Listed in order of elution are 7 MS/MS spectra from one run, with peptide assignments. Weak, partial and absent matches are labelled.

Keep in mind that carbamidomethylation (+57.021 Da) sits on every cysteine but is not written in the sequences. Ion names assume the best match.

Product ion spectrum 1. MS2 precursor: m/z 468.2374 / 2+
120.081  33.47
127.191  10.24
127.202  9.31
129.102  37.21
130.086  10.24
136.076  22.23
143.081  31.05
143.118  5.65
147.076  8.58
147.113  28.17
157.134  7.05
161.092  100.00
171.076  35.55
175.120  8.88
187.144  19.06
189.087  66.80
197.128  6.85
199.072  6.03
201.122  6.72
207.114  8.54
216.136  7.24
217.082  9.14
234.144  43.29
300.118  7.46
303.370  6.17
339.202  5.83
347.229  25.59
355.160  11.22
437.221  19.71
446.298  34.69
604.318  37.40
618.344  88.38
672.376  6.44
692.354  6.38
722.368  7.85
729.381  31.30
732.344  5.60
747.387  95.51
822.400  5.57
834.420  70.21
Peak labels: 129.102 y1-18, 130.086 y1-17, 147.113 y1, 161.092 a2, 171.076 b2-18, 189.087 b2, 199.072 internal SE-18, 201.122 internal LS, 216.136 y2-18, 217.082 internal SE, 234.144 y2, 300.118 b3-18, 347.229 y3, 446.298 y4, 618.344 y6, 729.381 y7-18, 747.387 y7, 834.420 y8
Peptide: TSEGDVLSK (prob. 99%)
Chemical formula: C38H66N10O17
Intensity explained: 71%
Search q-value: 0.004

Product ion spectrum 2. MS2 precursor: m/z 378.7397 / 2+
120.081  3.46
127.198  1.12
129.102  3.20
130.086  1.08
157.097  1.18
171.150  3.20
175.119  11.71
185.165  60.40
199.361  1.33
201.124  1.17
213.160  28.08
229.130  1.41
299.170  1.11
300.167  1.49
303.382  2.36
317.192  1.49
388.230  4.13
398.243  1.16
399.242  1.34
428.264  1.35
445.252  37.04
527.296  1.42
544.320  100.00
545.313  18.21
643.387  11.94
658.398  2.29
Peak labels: 129.102 internal VG-28, 157.097 internal VG, 175.119 y1, 185.165 a2, 213.160 b2, 229.130 y2-17, 299.170 internal VGAA, 300.167 y3-17, 317.192 y3, 388.230 y4, 445.252 y5, 527.296 y6-17, 544.320 y6, 643.387 y7
Peptide: IVVGAAAR (prob. 99%)
Chemical formula: C33H61N11O9
Intensity explained: 87%
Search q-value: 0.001

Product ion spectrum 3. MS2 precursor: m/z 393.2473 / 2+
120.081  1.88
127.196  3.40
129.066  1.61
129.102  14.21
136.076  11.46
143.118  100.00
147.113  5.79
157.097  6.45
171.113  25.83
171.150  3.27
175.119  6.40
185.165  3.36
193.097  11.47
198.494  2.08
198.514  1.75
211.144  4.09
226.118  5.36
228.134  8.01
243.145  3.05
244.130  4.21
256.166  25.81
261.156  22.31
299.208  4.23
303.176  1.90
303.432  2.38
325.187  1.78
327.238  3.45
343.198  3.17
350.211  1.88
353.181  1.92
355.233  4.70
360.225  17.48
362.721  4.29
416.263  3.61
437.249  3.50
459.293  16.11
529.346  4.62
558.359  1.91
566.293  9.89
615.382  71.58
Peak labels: 129.102 y1-18, 143.118 a2, 147.113 y1, 157.097 internal VG, 171.113 b2, 228.134 b3, 243.145 y2-18, 244.130 y2-17, 256.166 internal VGV, 261.156 y2, 343.198 y3-17, 355.233 internal VGVV, 360.225 y3, 459.293 y4, 558.359 y5, 615.382 y6
Peptide: AVGVVVNK (prob. 98%)
Chemical formula: C35H64N10O10
Intensity explained: 77%
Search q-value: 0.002

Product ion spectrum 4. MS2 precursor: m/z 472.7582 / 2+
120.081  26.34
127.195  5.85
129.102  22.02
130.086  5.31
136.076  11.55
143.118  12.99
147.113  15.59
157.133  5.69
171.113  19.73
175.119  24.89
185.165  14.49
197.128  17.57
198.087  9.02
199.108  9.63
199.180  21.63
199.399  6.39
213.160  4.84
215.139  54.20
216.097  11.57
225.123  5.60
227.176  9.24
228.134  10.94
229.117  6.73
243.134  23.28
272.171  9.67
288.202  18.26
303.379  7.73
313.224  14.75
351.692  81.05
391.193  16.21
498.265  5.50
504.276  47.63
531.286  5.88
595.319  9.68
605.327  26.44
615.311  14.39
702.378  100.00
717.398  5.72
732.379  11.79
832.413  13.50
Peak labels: no assignments
Peptide: no confident match

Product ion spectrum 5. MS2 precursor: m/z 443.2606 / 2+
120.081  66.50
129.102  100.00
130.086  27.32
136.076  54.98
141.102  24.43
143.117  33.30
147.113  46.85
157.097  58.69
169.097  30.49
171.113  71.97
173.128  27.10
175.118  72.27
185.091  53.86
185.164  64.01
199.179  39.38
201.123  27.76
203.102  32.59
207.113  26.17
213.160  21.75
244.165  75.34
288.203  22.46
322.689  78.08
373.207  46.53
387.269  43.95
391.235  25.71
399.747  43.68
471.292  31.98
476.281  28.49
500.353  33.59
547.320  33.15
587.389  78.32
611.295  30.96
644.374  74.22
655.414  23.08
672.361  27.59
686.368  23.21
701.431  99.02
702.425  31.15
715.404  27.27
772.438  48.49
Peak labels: 143.117 a2, 171.113 b2, 175.118 y1, 322.689 y6^2, 373.207 internal ALTS, 476.281 y4, 547.320 y5, 644.374 y6, 715.404 y7, 772.438 y8
Peptide: LGAPALTSR (prob. 95%)
Chemical formula: C38H68N12O12
Intensity explained: 28%
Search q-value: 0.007

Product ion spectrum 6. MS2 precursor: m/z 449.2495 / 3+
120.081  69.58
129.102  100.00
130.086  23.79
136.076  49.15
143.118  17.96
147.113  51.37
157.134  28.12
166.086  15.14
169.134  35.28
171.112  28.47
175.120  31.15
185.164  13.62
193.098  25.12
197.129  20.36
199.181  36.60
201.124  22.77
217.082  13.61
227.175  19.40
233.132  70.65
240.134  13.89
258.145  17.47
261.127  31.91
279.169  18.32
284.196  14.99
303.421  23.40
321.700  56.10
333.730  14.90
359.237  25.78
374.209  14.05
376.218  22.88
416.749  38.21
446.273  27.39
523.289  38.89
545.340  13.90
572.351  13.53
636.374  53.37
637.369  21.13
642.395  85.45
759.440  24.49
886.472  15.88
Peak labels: no assignments
Peptide: unidentified

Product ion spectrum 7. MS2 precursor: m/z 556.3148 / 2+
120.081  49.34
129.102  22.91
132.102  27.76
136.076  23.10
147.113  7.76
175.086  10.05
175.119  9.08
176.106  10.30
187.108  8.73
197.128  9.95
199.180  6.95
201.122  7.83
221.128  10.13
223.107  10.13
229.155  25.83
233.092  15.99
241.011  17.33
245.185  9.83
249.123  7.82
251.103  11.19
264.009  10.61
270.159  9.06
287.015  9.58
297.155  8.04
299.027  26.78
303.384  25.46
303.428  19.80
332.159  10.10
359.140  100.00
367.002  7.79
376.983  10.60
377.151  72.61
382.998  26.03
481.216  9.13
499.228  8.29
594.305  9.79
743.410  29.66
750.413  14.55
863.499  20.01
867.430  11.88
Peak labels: 120.081 immonium F, 175.119 y1, 221.128 a2, 249.123 b2, 750.413 y6, 863.499 y7
Peptide: FTLSLDLFR (prob. 45%) / something else (prob. 55%)

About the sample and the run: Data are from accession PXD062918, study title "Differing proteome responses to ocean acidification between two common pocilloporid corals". The sample originates from Stylophora pistillata. The study asks how two pocilloporid corals, Stylophora pistillata and Pocillopora damicornis, adjust their proteomes to ocean acidification. Colonies were kept for about two months in seawater at control (~480 ppm), moderate (~940 ppm) or high (~2800 ppm) pCO2, and whole-body tissue was analysed by label-free quantitative proteomics with three or more replicates per species and treatment. Digestion protease: trypsin. Acquired with HCD fragmentation.